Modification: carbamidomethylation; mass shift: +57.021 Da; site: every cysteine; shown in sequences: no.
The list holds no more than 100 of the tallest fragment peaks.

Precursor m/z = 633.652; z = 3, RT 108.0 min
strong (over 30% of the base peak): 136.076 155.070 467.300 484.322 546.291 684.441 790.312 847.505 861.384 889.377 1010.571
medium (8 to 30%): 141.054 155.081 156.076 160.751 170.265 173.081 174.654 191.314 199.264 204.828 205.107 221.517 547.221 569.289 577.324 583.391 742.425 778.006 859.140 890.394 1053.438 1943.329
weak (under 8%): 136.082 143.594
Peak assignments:
484.322,y4
583.391,y5 +V
684.441,y6 +T
847.505,y7 +Y
1010.571,y8 +Y
547.221,b4
790.312,b6 +EN
889.377,b7 +V
467.300,y4-NH3
861.384,a7
136.076,Imm-Y
Rank 1: RGW(diox)DENVYYTVPLVR (prob. 0.85); or anything else (prob. 0.15)
Mods: dioxidation on W3; Formula: C86H127N23O26; Calculated mass: 1897.9323 Da; Share of listed intensity explained: 54%; Cleavages seen: 7 of 14; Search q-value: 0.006; Protein's organism: Homo sapiens; Measured neutral mass: 1897.934 Da

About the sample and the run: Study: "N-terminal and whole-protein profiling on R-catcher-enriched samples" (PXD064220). Source species: Homo sapiens. Sample conditions: material: cell line lysate, R-catcher-enriched proteins; treatment: R-catcher pull-down (N-terminal arginylation binder); extract: whole-protein tryptic digest, high-pH RPLC fractionated; fraction: high-pH fraction 11. Digestion enzyme: trypsin. MS instrument: Q Exactive | fragmentation: HCD.